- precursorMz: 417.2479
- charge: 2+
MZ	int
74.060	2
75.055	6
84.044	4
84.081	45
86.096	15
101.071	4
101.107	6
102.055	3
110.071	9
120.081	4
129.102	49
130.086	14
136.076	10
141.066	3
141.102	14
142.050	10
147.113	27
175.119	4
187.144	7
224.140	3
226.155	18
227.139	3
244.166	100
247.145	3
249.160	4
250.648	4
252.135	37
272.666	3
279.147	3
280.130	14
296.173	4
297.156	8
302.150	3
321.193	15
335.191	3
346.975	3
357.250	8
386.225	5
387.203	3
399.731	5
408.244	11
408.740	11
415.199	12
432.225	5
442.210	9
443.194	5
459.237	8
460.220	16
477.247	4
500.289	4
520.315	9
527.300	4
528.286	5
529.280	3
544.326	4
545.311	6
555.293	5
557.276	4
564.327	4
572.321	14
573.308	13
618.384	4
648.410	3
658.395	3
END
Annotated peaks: {"147.113": "y1 +K", "244.166": "y2 +P", "357.250": "y3 +L", "477.247": "b4", "129.102": "y1-H2O", "130.086": "y1-NH3", "226.155": "y2-H2O", "227.139": "y2-NH3", "459.237": "b4-H2O", "572.321": "b5-H2O", "335.191": "b6-H2O^2+", "408.244": "precursor-H2O^2+", "408.740": "precursor-NH3^2+", "84.081": "Imm-K-NH3", "86.096": "Imm-L/I", "101.107": "Imm-K", "110.071": "Imm-H"}
Hits:
1. [Acetyl]-HPSLLPK 99%
Precursor mass error: +0.7 ppm
Bond coverage: 3 of 6
Neutral mass: 832.481 Da
Residues the ladder does not order: H1-L4

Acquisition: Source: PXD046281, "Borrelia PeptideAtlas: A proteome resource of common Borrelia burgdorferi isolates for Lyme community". Sample origin: Borreliella burgdorferi. Sample conditions: run type: fraction series; strain: B31-5A4; extract: total proteome, high pH reversed-phase fractionation; fraction: fraction 1.